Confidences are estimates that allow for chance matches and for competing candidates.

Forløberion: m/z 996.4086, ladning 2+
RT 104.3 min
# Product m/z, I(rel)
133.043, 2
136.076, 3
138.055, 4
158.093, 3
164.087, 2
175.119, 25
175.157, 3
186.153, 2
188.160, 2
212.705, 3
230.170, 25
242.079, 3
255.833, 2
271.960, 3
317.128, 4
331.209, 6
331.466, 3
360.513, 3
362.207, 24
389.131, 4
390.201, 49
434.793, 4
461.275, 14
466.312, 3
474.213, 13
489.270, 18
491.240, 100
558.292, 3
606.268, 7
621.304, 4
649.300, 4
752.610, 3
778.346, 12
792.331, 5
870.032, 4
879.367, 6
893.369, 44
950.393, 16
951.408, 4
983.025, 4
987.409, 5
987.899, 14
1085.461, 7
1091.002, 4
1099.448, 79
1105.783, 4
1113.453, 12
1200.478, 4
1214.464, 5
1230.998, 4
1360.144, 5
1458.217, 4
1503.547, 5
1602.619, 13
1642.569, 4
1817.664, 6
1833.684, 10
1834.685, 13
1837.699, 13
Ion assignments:
175.119  y1
331.209  y3
491.240  y4
606.268  y5
792.331  y7
879.367  y8
1099.448  y10
1214.464  y11
1503.547  y13
1602.619  y14
390.201  b1
489.270  b2
649.300  b3
778.346  b4
893.369  b5
950.393  b6
1113.453  b7
1200.478  b8
158.093  y1-NH3
474.213  y4-NH3
362.207  a1
461.275  a2
621.304  a3
1085.461  a7
987.409  p-H2O 2+
987.899  p-NH3 2+
317.128  int. C(+57.02)GV
389.131  int. SGED
133.043  immonium C(cam)
136.076  immonium Y
230.170  tag ion
Best match: (+229.16)-C(+57.02)VC(+57.02)EDGYSGEDC(+57.02)GVR (near certain, 99%)
Molecular formula: C75[13C]4H123N22[15N]O31S3 | Error: +0.2 ppm | Cleavages seen: 12 of 14 | Taxon: Homo sapiens | Residues the ladder does not order: G9-E10, G13-V14

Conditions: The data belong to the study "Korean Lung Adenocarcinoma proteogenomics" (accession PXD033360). The sample material stems from Homo sapiens. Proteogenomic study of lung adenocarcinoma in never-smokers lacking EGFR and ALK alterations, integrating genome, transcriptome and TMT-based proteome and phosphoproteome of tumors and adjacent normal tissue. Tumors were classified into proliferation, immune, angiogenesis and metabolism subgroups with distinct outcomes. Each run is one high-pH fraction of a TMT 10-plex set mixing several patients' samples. Conditions of this sample: material: lung tissue; clinical group: never-smoker lung adenocarcinoma without EGFR or ALK alteration; extract: tryptic peptides, high-pH reversed-phase fraction, global proteome; fraction: 23. The peptides come from proteins digested with trypsin. Fragmentation was carried out by HCD, with Q Exactive as the instrument.